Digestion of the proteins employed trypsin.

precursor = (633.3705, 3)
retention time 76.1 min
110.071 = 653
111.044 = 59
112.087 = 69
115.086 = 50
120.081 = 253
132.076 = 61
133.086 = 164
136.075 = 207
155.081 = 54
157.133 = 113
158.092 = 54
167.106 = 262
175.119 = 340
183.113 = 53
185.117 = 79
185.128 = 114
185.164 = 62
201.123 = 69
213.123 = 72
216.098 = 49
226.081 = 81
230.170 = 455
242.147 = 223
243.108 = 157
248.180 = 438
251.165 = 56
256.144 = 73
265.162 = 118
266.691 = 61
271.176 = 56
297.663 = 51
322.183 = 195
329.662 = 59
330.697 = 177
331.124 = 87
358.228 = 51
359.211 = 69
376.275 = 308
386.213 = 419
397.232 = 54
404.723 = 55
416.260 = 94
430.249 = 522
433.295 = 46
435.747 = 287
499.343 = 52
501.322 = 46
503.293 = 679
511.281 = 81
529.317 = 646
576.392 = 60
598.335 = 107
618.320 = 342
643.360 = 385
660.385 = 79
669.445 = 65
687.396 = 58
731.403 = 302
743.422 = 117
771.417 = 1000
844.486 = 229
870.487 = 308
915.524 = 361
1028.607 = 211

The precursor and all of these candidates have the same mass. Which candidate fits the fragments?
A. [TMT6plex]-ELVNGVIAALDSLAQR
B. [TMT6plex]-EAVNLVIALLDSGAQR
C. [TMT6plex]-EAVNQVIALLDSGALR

Candidate C, [TMT6plex]-EAVNQVIALLDSGALR. Series b and y, matched ions: 2 for A, 5 for B and 14 for C.

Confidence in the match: very high
Labelled peaks:
mz,ion
112.09,imm R-NH3
157.13,int. IA-CO
158.09,y1-NH3
175.12,y1
185.13,int. IA
216.10,int. SGA
230.17,cleaved tag
242.15,int. GAL
243.11,int. NQ
271.18,y2-NH3
331.12,int. DSGA
359.21,b1
416.26,y4
430.25,b2
501.32,a3
503.29,y5
529.32,b3
618.32,y6
643.36,b4
731.40,y7
743.42,a5
771.42,b5
844.49,y8
870.49,b6
915.52,y9
1028.61,y10